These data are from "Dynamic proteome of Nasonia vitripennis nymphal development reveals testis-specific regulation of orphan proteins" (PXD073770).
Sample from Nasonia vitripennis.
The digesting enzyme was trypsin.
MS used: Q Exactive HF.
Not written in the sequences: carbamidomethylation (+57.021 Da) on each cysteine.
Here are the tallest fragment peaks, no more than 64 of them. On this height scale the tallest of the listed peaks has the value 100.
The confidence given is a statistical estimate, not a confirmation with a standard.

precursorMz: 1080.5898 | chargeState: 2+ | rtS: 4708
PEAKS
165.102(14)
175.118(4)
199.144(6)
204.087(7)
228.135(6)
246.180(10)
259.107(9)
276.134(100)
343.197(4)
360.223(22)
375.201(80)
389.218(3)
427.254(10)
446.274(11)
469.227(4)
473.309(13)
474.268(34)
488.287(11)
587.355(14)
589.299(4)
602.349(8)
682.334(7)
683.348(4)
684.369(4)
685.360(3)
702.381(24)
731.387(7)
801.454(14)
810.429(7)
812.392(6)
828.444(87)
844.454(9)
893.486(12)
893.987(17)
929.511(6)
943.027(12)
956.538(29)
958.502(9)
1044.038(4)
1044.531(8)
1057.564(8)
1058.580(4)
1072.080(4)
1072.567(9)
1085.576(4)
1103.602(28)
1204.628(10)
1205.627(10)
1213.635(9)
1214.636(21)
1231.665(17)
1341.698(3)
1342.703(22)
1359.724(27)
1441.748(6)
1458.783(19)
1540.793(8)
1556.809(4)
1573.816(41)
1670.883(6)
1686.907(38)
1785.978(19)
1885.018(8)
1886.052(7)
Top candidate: FQVVLDVQQFKPEEINVK
Certainty: near certain
Lower-ranked matches: none in contention
Formula: C100H158N24O29
Theoretical neutral mass: 2159.1627 Da
Intensity explained: 89%
Taxon: Nasonia vitripennis
Observed mass: 2159.165 Da
Residues whose order the peaks leave open: F1-Q2, V17-K18
Fragment ions: {"y2 +VK": 246.180, "y3 +N": 360.223, "y4 +I": 473.309, "y5 +E": 602.349, "y6 +E": 731.387, "y7 +P": 828.444, "y8 +K": 956.538, "y9 +F": 1103.602, "y10 +Q": 1231.665, "y11 +Q": 1359.724, "y12 +V": 1458.783, "y13 +D": 1573.816, "y14 +L": 1686.907, "y15 +V": 1785.978, "y15^2+": 893.486, "y16 +V": 1885.018, "y16^2+": 943.027, "b2 +FQ": 276.134, "b3 +V": 375.201, "b4 +V": 474.268, "b5 +L": 587.355, "b6 +D": 702.381, "b7 +V": 801.454, "b8 +Q": 929.511, "b9 +Q": 1057.564, "b10 +F": 1204.628, "y3-17": 343.197, "y7-18": 810.429, "y10-18": 1213.635, "y10-17": 1214.636, "y11-18": 1341.698, "y11-17": 1342.703, "y12-17": 1441.748, "y13-17": 1556.809, "b2-17": 259.107, "b6-18": 684.369, "b6-17": 685.360, "b13-18": 1540.793, "a4": 446.274, "parent-17^2+": 1072.080, "int. VV": 199.144, "int. QV": 228.135, "int. VVLD": 427.254, "int. PEEI": 469.227, "int. PEEINV": 682.334, "y15^2+ iso1": 893.987, "b10 iso1": 1205.627}